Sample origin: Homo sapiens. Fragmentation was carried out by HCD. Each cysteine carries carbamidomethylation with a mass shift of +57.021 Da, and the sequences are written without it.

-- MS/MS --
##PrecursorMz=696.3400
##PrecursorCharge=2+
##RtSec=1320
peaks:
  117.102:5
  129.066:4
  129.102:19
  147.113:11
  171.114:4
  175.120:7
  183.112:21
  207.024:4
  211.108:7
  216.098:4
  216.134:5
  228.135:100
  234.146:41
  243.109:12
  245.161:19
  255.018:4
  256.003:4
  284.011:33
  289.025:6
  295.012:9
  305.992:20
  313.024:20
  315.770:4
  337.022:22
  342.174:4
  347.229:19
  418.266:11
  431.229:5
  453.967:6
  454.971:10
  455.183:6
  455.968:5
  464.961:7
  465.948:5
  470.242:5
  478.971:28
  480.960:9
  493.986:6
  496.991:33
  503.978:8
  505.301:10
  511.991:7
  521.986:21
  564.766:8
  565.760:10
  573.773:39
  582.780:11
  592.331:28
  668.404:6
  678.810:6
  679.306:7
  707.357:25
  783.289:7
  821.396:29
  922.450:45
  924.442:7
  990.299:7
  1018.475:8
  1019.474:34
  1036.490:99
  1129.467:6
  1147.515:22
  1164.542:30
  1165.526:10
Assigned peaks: y(1) at 147.11; y(2) at 234.15; y(3) at 347.23; y(4) at 418.27; y(5) at 505.30; y(6) at 592.33; y(7) at 707.36; y(8) at 821.40; y(9) at 922.45; y(10) at 1036.49; y(11) at 1164.54; y(11)++ at 582.78; b(2) at 129.07; b(3) at 228.14; y(1)-H2O at 129.10; y(2)-H2O at 216.13; y(10)-H2O at 1018.48; y(10)-NH3 at 1019.47; y(11)-NH3 at 1147.52; y(11)-H2O++ at 573.77; int AV at 171.11; int NT at 216.10; int QN at 243.11
Rank 1: GAVQNTNDSSALSK 0.99
Chemical formula: C55H94N18O24
Mass error: -2.4 ppm
Protein's organism: Homo sapiens
Observed mass: 1390.665 Da
Order not shown by the fragments: G1-A2